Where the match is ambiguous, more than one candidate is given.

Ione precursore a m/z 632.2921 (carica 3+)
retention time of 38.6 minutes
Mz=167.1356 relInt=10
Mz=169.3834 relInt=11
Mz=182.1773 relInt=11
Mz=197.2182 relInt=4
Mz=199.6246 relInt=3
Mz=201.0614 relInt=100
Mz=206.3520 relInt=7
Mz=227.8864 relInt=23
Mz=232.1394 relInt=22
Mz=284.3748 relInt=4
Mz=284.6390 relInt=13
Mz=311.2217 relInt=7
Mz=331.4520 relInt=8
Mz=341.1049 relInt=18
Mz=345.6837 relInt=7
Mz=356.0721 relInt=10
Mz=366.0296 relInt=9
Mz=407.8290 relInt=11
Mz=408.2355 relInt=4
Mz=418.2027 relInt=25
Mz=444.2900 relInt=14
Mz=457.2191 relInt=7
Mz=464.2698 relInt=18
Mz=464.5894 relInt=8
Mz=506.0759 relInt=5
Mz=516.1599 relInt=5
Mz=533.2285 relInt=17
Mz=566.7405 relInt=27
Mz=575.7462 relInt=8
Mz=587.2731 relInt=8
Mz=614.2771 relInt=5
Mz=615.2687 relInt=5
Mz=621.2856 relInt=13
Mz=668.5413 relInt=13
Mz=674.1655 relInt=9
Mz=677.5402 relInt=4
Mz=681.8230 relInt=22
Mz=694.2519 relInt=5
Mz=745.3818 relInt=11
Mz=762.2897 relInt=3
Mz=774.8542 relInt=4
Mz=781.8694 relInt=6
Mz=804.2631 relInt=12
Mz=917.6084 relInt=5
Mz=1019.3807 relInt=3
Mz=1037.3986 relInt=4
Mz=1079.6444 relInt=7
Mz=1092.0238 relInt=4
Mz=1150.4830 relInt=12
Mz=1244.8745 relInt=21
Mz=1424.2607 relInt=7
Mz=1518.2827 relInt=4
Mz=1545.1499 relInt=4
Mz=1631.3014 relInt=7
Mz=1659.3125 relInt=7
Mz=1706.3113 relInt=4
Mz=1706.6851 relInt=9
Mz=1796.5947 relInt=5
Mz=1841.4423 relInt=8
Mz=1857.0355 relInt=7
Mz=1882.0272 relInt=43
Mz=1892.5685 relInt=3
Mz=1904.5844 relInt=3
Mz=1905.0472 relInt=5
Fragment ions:
  232.1394 y2+
  418.2027 y4+
  533.2285 y5+
  745.3818 y7+
  762.2897 b7+
  1037.3986 b10+
  1150.4830 b11+
  615.2687 y6-NH3+
  1019.3807 b10-H2O+
Top hit: N[Deamidated]PSPDSYSSTLIVDADGR
Certainty: highly likely
Molecular formula: C79H123N21O33
Calculated mass: 1893.8592 Da
Precursor mass error: -2.5 ppm
Intensity explained: 14%
Backbone bonds with an ion: 6 of 17
Order taken from the database: N1-Y7, S8-T10, I12-V13, A15-D16, G17-R18

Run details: Material from Bombyx mori was analysed. enzyme=trypsin. Run on LTQ Orbitrap.